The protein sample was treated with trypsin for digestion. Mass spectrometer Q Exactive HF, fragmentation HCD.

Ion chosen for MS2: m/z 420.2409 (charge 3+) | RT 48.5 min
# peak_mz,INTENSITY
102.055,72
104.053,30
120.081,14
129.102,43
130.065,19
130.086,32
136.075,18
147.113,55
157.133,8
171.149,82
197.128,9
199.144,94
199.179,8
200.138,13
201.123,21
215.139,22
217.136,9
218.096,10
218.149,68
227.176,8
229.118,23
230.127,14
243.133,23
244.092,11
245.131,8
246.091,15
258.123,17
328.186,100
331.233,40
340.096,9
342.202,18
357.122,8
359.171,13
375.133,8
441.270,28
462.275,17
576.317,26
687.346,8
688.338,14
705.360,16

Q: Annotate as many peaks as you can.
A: 328.186 = b3 | 199.144 = b2 | 171.149 = a2 | 102.055 = immonium E | 218.149 = y2 | 147.113 = y1 | 129.102 = y1-H2O | 331.233 = y3 | 130.086 = y1-NH3 | 104.053 = immonium M | 441.270 = b4 | 576.317 = y5 | 229.118 = internal VE | 243.133 = internal EL | 215.139 = internal EL-CO | 201.123 = y2-NH3 | 342.202 = internal VEL | 462.275 = y4 | 705.360 = y6 | 246.091 = internal NM | 688.338 = y6-NH3 | 200.138 = y2-H2O | 359.171 = internal NML | 244.092 = internal EN | 218.096 = internal NM-CO | 217.136 = internal ML-CO | 245.131 = internal ML | 357.122 = internal ENM-H2O | 375.133 = internal ENM | 687.346 = y6-H2O | 199.179 = internal LL-CO | 227.176 = internal LL

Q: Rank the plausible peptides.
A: VVELLENMLAK 0.99

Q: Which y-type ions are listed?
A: y1, y2, y3, y4, y5 and y6.

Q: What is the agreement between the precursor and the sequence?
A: Against the calculated m/z of 420.2407, the error is +0.5 ppm.

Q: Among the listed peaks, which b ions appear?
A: b2, b3 and b4.

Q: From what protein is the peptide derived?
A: Tubulin-specific chaperone A (PCOR1329_LOCUS82297, A0ABN9Y956, Prorocentrum cordatum), residues 45 to 55.